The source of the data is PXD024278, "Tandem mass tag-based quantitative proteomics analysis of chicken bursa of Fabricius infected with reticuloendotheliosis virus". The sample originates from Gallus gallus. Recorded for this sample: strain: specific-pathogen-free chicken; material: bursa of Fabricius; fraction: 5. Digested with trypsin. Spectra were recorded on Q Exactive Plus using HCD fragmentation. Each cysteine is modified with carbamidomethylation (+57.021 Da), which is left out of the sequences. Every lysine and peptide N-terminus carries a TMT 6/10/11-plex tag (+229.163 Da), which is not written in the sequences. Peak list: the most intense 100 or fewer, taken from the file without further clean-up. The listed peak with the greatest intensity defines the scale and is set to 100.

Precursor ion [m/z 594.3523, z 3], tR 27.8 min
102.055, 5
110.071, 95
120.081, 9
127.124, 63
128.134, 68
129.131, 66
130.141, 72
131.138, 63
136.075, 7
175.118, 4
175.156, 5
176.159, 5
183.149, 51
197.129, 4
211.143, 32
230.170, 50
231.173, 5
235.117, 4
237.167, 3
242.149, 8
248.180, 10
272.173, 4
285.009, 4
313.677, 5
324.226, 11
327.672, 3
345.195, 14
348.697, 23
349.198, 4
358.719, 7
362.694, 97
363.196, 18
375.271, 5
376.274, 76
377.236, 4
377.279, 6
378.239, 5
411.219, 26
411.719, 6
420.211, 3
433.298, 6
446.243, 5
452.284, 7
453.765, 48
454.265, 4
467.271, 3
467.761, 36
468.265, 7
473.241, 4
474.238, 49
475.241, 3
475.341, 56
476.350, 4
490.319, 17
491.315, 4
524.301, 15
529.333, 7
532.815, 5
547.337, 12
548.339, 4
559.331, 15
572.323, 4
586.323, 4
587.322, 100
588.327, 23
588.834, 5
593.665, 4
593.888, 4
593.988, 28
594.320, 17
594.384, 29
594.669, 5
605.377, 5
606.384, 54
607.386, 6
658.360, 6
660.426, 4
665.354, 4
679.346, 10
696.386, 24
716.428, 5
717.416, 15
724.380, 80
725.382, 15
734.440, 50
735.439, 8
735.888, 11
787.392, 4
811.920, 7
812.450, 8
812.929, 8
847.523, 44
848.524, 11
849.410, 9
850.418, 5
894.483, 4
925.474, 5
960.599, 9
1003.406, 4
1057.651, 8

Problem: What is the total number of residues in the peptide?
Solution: A total of 11 residues.

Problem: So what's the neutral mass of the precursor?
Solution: 1780.035 Da, calculated as (m/z − 1.00728) × 3.

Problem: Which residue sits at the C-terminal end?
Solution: Lysine (K).

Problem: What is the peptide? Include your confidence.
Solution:
- DELHPLLQMVK (99%)

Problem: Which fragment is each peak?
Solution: 376.274 (y1), 475.341 (y2), 606.384 (y3), 734.440 (y4), 847.523 (y5), 960.599 (y6), 1057.651 (y7), 529.333 (y7 2+), 345.195 (b1), 474.238 (b2), 587.322 (b3), 724.380 (b4), 362.694 (b4 2+), 411.219 (b5 2+), 467.761 (b6 2+), 524.301 (b7 2+), 716.428 (y4-H2O), 717.416 (y4-NH3), 446.243 (a2), 559.331 (a3), 696.386 (a4), 183.149 (internal PL-CO), 211.143 (internal PL), 235.117 (internal HP), 242.149 (internal LQ), 324.226 (internal PLL), 452.284 (internal PLLQ), 102.055 (imm(E)), 110.071 (imm(H)), 230.170 (whole tag), 127.124 (reporter), 128.134 (reporter), 129.131 (reporter), 130.141 (reporter), 131.138 (reporter), 231.173 (whole tag iso1), 363.196 (b4 2+ iso1), 377.279 (y1 iso1), 411.719 (b5 2+ iso1), 468.265 (b6 2+ iso1), 475.241 (b2 iso1), 588.327 (b3 iso1), 607.386 (y3 iso1), 725.382 (b4 iso1), 735.439 (y4 iso1), 848.524 (y5 iso1)